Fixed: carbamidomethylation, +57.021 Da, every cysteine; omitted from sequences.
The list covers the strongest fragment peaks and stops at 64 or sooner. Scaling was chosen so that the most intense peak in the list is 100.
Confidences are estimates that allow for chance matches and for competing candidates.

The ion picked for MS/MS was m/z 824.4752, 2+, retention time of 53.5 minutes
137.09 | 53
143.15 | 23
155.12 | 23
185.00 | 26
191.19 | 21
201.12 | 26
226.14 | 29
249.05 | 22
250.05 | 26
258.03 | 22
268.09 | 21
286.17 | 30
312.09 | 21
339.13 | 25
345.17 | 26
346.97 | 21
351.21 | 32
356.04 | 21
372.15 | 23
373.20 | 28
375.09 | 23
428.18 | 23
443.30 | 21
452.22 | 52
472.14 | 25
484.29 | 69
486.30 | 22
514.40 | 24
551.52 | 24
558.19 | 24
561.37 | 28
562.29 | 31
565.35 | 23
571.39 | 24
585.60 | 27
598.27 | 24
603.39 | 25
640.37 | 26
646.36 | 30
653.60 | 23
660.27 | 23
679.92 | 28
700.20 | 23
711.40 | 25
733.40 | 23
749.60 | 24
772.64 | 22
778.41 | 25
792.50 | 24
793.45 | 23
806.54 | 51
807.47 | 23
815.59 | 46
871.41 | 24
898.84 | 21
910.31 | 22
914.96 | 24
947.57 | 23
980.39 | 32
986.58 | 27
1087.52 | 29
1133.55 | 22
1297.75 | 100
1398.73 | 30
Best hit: K(+8.01)LTPITYPQGLAMAK(+8.01) (confidence 0.99)
Modifications: a heavy SILAC label on K1 and a heavy SILAC label on K15 | Chemical formula: C63[13C]12H126N14[15N]4O20S | Calculated monoisotopic mass: 1646.9400 Da | Mass error: -2.5 ppm | Matched intensity: 29% | Backbone bonds with an ion: 9 of 14 | Taxon: Homo sapiens | Residues whose order the peaks leave open: K1-L2, P4-I5, Y7-Q9, G10-L11
Assignments:
137.09 | 53 <y(1)-H2O>
143.15 | 23 <unknown>
155.12 | 23 <y(1)>
185.00 | 26 <unknown>
191.19 | 21 <unknown>
201.12 | 26 <unknown>
226.14 | 29 <y(2)>
249.05 | 22 <unknown>
250.05 | 26 <b(2)>
258.03 | 22 <unknown>
268.09 | 21 <unknown>
286.17 | 30 <unknown>
312.09 | 21 <unknown>
339.13 | 25 <y(3)-H2O>
345.17 | 26 <unknown>
346.97 | 21 <unknown>
351.21 | 32 <b(3)>
356.04 | 21 <unknown>
372.15 | 23 <unknown>
373.20 | 28 <unknown>
375.09 | 23 <unknown>
428.18 | 23 <y(4)>
443.30 | 21 <unknown>
452.22 | 52 <unknown>
472.14 | 25 <unknown>
484.29 | 69 <unknown>
486.30 | 22 <unknown>
514.40 | 24 <unknown>
551.52 | 24 <unknown>
558.19 | 24 <unknown>
561.37 | 28 <b(5)>
562.29 | 31 <unknown>
565.35 | 23 <unknown>
571.39 | 24 <unknown>
585.60 | 27 <unknown>
598.27 | 24 <y(6)>
603.39 | 25 <unknown>
640.37 | 26 <unknown>
646.36 | 30 <b(12) 2+>
653.60 | 23 <unknown>
660.27 | 23 <unknown>
679.92 | 28 <unknown>
700.20 | 23 <unknown>
711.40 | 25 <unknown>
733.40 | 23 <unknown>
749.60 | 24 <unknown>
772.64 | 22 <unknown>
778.41 | 25 <unknown>
792.50 | 24 <unknown>
793.45 | 23 <unknown>
806.54 | 51 <unknown>
807.47 | 23 <unknown>
815.59 | 46 <prec-H2O 2+>
871.41 | 24 <unknown>
898.84 | 21 <unknown>
910.31 | 22 <unknown>
914.96 | 24 <unknown>
947.57 | 23 <unknown>
980.39 | 32 <unknown>
986.58 | 27 <y(9)>
1087.52 | 29 <y(10)>
1133.55 | 22 <unknown>
1297.75 | 100 <y(12)>
1398.73 | 30 <y(13)>

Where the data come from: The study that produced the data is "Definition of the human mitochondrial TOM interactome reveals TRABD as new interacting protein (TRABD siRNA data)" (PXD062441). The sample analysed here came from Homo sapiens. Sample details: strain: HEK293 Flp-In T-REx; material: whole cell lysate; medium: SILAC DMEM high glucose with 10% dialyzed FBS; time: 72 h after siRNA transfection; silac mix: TRABD siRNA versus non-targeting siRNA. The peptides come from proteins digested with trypsin. Acquired on Orbitrap Ascend with HCD. Expect fragment mass errors of up to 0.5 m/z.